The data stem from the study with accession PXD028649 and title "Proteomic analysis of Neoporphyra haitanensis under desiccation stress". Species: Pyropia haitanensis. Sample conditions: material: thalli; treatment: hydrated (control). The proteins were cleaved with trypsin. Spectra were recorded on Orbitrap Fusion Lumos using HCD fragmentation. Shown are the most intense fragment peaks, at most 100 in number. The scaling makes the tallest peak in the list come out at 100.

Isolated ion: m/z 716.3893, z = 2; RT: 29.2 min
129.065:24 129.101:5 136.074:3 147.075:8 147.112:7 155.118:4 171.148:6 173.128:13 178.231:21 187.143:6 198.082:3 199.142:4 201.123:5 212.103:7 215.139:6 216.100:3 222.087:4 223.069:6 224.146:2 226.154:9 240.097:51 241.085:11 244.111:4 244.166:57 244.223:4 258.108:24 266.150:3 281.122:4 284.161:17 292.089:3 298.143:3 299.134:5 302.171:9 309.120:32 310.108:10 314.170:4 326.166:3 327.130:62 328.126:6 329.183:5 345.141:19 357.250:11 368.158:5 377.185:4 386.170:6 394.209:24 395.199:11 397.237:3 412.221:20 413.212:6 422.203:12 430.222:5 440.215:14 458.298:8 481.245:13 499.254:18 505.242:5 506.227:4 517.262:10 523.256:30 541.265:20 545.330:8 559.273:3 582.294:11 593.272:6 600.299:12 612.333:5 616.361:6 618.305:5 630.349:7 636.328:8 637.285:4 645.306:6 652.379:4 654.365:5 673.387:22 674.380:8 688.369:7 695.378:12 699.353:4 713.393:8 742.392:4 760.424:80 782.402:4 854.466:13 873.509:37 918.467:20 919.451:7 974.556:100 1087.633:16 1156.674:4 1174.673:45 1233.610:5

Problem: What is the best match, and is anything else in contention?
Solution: EQSITISGASTLPK
P(correct): 0.99
Close rivals: none in contention

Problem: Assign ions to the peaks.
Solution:
- 129.065: internal GA
- 129.101: y1-H2O
- 147.112: y1
- 173.128: internal SI-CO
- 187.143: internal IT-CO
- 201.123: internal SI
- 215.139: internal IT
- 216.100: internal QS
- 226.154: y2-H2O
- 240.097: b2-H2O
- 241.085: b2-NH3
- 244.166: y2
- 258.108: b2
- 284.161: internal SIT-H2O
- 302.171: internal SIT
- 327.130: b3-H2O
- 329.183: internal QSI
- 345.141: b3
- 357.250: y3
- 440.215: b4-H2O
- 458.298: y4
- 541.265: b5-H2O
- 545.330: y5
- 559.273: b5
- 616.361: y6
- 673.387: y7
- 760.424: y8
- 873.509: y9
- 974.556: y10
- 1087.633: y11
- 1156.674: y12-H2O
- 1174.673: y12

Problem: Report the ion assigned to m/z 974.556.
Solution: m/z 974.556 is labelled y10, which refers to the last 10 residues (TISGASTLPK), charge 1+.

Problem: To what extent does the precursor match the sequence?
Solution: The mass error is +1.7 ppm, as the calculated m/z is 716.3881.

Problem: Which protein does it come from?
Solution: Chaperone protein dnaK (dnaK, Q1XDH2, Pyropia yezoensis), residues 490 to 503 (not unique: other genes encoding it, 1).

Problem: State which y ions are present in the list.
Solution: y1, y2, y3, y4, y5, y6, y7, y8, y9, y10, y11 and y12.